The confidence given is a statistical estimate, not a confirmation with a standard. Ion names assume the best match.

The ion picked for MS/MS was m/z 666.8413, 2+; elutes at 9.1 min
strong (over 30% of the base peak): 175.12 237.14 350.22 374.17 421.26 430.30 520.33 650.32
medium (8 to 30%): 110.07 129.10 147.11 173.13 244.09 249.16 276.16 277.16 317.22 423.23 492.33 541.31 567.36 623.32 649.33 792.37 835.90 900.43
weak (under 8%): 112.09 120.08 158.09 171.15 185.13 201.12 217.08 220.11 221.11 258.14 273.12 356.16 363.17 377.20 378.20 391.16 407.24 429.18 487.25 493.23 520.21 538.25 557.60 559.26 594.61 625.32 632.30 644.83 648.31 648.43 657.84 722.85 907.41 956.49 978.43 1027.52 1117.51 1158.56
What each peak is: 175.12 is y1 +R; 377.20 is y3 +AM; 792.37 is y7; 907.41 is y8 +D; 978.43 is y9 +A; 541.31 is b5; 956.49 is b9; 1027.52 is b10 +A; 1158.56 is b11 +M; 158.09 is y1-17; 1117.51 is y10-17; 559.26 is y10-17^2+; 171.15 is a2; 657.84 is parent-18^2+; 244.09 is int(ADG); 112.09 is immonium R-17
Candidate sequences:
1) VVRADGTQEAMR (very high, 99%)
PTMs: none | Explained intensity: 23% | Protein: Glycoside hydrolase family 57 N-terminal domain-containing protein (DVU_2472, Q728Y0) | Protein positions: 606-617 | Organism: Nitratidesulfovibrio vulgaris | Order taken from the database: V1-R3, G6-E9

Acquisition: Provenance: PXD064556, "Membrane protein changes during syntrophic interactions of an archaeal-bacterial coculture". The study's record names Nitratidesulfovibrio vulgaris str. Hildenborough and Methanococcus maripaludis S2. Experimental condition: material: whole cells; medium: CCMA medium, anaerobic, 37 °C; time: stationary phase. Proteolytic enzyme: trypsin. Measured on Orbitrap Exploris 480 (HCD).